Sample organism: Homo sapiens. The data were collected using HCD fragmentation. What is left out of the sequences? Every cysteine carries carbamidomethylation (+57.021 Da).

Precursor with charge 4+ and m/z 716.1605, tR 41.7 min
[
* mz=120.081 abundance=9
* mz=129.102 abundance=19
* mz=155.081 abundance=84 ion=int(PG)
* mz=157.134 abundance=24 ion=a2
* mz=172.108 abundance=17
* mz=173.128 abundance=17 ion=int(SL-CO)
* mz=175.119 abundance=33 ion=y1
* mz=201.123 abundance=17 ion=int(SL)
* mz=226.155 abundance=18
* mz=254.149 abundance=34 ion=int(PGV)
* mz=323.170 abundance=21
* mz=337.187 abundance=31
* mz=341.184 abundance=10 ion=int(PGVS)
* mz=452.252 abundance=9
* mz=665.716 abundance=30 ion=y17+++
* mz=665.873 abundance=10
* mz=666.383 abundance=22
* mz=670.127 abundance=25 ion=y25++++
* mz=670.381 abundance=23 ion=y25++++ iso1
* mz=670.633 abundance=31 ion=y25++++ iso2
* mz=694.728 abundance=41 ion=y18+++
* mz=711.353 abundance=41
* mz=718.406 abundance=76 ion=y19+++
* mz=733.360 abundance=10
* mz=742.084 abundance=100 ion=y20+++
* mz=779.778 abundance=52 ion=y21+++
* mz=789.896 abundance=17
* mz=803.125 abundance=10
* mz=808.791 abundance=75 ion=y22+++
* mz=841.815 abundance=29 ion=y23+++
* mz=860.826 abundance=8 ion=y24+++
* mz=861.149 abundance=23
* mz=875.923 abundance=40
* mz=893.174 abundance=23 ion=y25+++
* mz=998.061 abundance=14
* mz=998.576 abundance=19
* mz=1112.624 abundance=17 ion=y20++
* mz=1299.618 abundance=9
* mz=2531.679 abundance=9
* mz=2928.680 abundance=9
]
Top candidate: ALPGVSLAASPVVAEYARVQKRKGTHR
Assignment confidence: 90%
Formula: C126H213N41O35; Precursor error: -0.7 ppm; Bond coverage: 10 of 26; Order not shown by the fragments: A1-L2, P11-H26